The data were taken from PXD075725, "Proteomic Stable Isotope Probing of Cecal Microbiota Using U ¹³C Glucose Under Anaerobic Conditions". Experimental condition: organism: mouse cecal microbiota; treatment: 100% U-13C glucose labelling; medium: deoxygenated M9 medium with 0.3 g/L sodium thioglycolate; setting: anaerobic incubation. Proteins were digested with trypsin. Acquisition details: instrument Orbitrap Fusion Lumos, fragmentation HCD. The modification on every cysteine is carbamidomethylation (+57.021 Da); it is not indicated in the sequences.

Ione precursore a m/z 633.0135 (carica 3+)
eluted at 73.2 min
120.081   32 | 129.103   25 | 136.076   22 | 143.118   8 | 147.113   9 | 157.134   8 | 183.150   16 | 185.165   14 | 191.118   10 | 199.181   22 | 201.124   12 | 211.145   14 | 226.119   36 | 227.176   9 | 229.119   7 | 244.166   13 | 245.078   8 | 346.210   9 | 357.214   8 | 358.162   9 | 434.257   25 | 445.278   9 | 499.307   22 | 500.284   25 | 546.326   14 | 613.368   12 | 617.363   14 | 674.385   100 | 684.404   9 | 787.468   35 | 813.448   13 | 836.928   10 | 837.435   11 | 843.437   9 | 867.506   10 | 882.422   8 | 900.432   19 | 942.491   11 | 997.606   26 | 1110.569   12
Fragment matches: y1-H2O at 129.103 | y1 at 147.113 | internal PL-CO at 183.150 | internal LI-CO at 199.181 | y2-NH3 at 201.124 | internal PL at 211.145 | b3-H2O at 226.119 | internal LI at 227.176 | internal ID at 229.119 | internal DE at 245.078 | y3 at 346.210 | b4 at 357.214 | internal IDE at 358.162 | y4 at 445.278 | y10++ at 499.307 | y5 at 546.326 | y6 at 617.363 | y7 at 674.385 | y8 at 787.468 | b9-H2O at 882.422 | b9 at 900.432 | y10 at 997.606 | b11 at 1110.569
Sequences that fit:
1) GSVIDELGEPLIGATVQAK	secure
PTMs: none
Elemental formula: C83H141N21O29
Error: -0.9 ppm
Backbone bonds with an ion: 9 of 18
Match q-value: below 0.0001
Order taken from the database: G1-I4, D5-E9, P10-L11, Q17-A18